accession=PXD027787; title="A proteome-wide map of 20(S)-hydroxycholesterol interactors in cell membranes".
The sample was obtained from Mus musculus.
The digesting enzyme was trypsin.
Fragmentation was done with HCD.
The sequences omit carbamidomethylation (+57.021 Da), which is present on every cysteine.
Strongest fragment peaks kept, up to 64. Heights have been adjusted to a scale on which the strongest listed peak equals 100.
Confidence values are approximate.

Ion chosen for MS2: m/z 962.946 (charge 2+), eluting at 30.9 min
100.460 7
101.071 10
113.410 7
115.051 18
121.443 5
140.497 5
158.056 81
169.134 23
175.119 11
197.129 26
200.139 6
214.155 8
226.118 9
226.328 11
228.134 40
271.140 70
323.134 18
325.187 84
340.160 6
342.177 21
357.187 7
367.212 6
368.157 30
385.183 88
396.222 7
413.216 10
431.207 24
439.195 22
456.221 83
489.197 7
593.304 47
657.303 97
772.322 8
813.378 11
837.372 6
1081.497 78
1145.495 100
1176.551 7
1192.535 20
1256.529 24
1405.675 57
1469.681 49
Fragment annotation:
  431.21 y3
  657.30 y5
  1145.50 y9
  1469.68 y12
  158.06 b1
  271.14 b2
  385.18 b3
  456.22 b4
  367.21 y3-CH4SO
  593.30 y5-CH4SO
  837.37 y7-CH4SO
  1081.50 y9-CH4SO
  1256.53 y10-NH3
  1405.68 y12-CH4SO
  368.16 b3-NH3
  439.20 b4-NH3
  357.19 a3
  169.13 internal PV-CO
  197.13 internal PV
  200.14 internal LN-CO
  226.12 internal QP
  228.13 internal LN
  325.19 internal PVQ
  396.22 internal LNAP
  489.20 internal PFED
  101.07 imm. Q
Likeliest peptide: (carb)-NLNAPVQPFEDPEHM(ox)K
Probability: 85%
Modified residues: carbamylation on the N-terminus and oxidation on M15
Explained intensity: 86%
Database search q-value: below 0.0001
Precursor neutral mass: 1923.877 Da
Order not fixed by the main ion series: P5-Q7, P8-D11, P12-E13, H14-K16